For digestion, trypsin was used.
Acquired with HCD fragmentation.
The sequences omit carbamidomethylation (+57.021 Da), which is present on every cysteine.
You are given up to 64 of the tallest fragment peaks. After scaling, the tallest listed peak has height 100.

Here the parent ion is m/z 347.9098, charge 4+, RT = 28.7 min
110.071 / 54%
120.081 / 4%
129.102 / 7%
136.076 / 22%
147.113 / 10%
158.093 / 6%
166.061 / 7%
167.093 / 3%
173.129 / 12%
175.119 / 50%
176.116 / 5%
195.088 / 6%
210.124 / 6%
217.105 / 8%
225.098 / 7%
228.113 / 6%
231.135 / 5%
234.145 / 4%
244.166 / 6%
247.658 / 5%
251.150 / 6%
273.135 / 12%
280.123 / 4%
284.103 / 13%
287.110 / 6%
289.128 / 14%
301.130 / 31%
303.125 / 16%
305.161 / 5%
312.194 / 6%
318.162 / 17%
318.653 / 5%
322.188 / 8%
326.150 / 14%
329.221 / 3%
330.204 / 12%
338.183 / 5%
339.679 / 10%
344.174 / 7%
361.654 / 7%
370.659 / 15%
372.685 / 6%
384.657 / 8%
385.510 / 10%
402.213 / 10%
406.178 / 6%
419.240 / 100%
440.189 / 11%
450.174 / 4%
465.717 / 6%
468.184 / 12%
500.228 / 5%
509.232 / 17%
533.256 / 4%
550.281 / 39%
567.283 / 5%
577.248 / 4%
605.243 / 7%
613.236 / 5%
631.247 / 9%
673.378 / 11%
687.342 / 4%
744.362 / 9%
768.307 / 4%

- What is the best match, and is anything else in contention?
  AYHSGEGHMPFR - confident, 99%

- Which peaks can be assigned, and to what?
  {"110.071": "imm. H", "120.081": "imm. F", "136.076": "imm. Y", "158.093": "y1-NH3", "167.093": "internal-GH-CO", "175.119": "y1", "195.088": "internal-GH", "210.124": "y3++", "225.098": "internal-HS", "273.135": "internal-YH-CO", "301.130": "internal-YH", "305.161": "y2-NH3", "322.188": "y2", "344.174": "y5++", "372.685": "y6++", "385.510": "y10+++", "402.213": "y3-NH3", "419.240": "y3", "465.717": "y8++", "500.228": "y9-H2O++", "509.232": "y9++", "533.256": "y4-NH3", "550.281": "y4", "687.342": "y5", "744.362": "y6"}

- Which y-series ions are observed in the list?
  y1, y2, y3, y4, y5, y6, y8, y9 and y10.

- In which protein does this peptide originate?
  Rho guanine nucleotide exchange factor 12 (ARHGEF12, Q9NZN5), residues 1305 to 1316.

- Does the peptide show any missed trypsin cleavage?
  No missed cleavages.